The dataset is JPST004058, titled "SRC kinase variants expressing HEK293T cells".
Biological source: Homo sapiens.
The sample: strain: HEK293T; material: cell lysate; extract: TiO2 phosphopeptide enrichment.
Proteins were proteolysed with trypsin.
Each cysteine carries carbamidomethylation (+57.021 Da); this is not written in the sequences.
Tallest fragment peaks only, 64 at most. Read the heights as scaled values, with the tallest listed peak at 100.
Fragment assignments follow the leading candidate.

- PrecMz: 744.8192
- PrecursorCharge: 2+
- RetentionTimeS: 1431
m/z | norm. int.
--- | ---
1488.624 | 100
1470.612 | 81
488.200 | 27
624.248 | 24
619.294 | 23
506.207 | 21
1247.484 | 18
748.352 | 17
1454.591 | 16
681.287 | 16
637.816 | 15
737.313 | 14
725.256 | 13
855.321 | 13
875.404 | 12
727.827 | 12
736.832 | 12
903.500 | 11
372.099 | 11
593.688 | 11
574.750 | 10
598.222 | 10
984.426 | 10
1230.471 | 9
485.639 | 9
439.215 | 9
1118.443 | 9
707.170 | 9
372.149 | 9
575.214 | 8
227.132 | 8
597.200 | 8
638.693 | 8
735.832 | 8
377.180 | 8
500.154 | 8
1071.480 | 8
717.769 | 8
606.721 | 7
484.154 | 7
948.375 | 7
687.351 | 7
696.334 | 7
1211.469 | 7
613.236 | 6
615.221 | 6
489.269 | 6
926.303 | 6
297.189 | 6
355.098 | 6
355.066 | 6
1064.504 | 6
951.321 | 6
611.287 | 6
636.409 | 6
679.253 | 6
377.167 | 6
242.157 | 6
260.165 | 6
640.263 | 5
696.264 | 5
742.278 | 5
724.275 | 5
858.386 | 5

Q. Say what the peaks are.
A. 377.167 y3, 506.207 y4, 619.294 y5, 875.404 y7, 1118.443 y8, 1247.484 y9, 624.248 y9^2+, 742.278 b5, 488.200 y4-H2O, 858.386 y7-NH3, 1230.471 y9-NH3, 597.200 b4-NH3, 724.275 b5-H2O, 725.256 b5-NH3, 1488.624 prec, 500.154 int(Y[Phospho]QQ), 613.236 int(Y[Phospho]QQL)

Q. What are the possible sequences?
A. QLEY[Phospho]QQLEDDK, very strong

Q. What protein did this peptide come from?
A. Band 4.1-like protein 3 (EPB41L3, Q9Y2J2), residues 76 to 86.